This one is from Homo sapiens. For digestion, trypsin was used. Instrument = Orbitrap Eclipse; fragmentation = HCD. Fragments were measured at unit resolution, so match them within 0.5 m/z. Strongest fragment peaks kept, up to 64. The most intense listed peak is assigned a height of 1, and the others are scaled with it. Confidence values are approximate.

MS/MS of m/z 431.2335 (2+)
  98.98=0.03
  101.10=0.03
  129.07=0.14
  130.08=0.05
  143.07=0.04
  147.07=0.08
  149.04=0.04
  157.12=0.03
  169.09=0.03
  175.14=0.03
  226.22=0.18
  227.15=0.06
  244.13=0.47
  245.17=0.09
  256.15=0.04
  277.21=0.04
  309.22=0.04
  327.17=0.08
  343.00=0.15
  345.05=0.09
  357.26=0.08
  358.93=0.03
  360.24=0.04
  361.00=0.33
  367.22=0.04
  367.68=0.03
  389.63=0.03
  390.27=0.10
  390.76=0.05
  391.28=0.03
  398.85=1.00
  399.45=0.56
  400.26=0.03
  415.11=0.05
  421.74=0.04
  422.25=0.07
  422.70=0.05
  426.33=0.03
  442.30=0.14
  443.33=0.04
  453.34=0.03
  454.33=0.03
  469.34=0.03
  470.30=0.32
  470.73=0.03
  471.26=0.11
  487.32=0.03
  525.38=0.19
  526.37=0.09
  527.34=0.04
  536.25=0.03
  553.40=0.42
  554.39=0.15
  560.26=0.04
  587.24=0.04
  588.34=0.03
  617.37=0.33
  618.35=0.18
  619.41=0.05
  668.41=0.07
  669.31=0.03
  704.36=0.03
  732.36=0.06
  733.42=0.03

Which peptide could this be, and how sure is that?
SRM(ox)NLPK - 98%

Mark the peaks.
147.07 (y1) | 357.26 (y3) | 471.26 (y4) | 129.07 (y1-H2O) | 226.22 (b2-H2O or y2-H2O) | 244.13 (y2 or b2)

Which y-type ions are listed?
y1, y3 and y4.